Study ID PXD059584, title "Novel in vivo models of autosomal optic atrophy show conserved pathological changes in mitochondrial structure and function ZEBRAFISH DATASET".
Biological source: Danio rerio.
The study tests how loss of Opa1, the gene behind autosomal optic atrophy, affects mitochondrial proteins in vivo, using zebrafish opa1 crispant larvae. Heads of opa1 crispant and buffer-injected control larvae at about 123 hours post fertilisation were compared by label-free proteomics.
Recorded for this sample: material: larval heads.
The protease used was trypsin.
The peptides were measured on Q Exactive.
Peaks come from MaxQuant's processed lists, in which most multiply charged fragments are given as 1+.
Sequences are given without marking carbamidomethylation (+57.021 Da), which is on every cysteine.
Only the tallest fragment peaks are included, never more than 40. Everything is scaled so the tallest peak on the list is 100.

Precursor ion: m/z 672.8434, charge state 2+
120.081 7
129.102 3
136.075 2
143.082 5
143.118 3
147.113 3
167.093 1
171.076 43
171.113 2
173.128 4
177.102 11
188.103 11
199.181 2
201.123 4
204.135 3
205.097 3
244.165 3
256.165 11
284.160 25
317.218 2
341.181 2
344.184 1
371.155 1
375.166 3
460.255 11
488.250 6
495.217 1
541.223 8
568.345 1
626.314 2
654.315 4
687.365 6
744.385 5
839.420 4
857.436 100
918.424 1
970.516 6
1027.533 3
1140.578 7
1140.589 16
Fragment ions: 147.113 (y1 +K) | 204.135 (y2 +G) | 317.218 (y3 +I) | 687.365 (y7) | 344.184 (y7^2) | 744.385 (y8 +G) | 857.436 (y9 +P[Oxidation]) | 970.516 (y10 +L) | 1027.533 (y11 +G) | 1140.589 (y12 +P[Oxidation]) | 205.097 (b2 +GF) | 375.166 (b4 +P[Oxidation]G) | 488.250 (b5 +L) | 129.102 (y1-H2O) | 839.420 (y9-H2O) | 177.102 (a2) | 460.255 (a5) | 143.082 (int P[Oxidation]G-CO) | 143.118 (int GL-CO) | 171.076 (int P[Oxidation]G) | 171.113 (int GL) | 284.160 (int P[Oxidation]GL) | 341.181 (int GLP[Oxidation]G) | 371.155 (int PSGE) | 541.223 (int P[Oxidation]GPSGE) | 120.081 (Imm-F)
Proposed sequence: GFP[Oxidation]GLP[Oxidation]GPSGEIGK (confidence 90%)
Modified residues: oxidation on P3 and oxidation on P6 | Chemical formula: C60H93N15O20 | Intensity explained: 84% | Protein's organism: Danio rerio